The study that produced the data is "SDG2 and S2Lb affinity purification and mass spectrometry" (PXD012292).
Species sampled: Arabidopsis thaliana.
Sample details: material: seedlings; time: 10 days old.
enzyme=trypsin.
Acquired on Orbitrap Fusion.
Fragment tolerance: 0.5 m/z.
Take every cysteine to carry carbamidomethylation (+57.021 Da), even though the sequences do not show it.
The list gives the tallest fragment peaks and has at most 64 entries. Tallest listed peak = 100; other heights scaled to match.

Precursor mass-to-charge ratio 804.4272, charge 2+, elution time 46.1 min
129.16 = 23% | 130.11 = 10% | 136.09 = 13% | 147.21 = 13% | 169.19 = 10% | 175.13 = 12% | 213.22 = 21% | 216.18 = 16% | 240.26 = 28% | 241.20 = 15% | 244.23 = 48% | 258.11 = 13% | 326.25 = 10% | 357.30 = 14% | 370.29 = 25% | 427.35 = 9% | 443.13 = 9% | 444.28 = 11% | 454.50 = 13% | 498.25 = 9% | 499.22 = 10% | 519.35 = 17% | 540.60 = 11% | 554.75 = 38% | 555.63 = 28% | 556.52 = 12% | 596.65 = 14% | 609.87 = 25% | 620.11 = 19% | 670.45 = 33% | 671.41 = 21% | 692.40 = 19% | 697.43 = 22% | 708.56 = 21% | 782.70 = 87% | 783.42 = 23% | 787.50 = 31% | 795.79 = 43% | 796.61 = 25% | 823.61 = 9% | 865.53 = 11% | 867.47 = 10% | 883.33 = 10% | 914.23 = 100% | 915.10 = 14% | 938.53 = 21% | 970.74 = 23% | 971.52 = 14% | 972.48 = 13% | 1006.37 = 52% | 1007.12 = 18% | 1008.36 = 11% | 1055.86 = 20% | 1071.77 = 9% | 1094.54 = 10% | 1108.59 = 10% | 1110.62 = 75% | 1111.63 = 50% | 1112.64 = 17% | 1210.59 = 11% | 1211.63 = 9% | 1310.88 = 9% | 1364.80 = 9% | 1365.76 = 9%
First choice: [Delta:H(2)C(2)]-TIEKPVEDPSELPK (0.70); alternatively other (0.30)
Observed mass: 1606.840 Da
Peak labels:
y1-H2O: 129.16
y1: 147.21
a2: 213.22
b2: 241.20
y2: 244.23
y3: 357.30
b3: 370.29
b4: 498.25
y11^2: 620.11
y6: 670.45
precursor-H2O^2: 795.79
b7: 823.61
b8: 938.53
y10: 1110.62
y10+i: 1111.63
b12: 1364.80
b12+i: 1365.76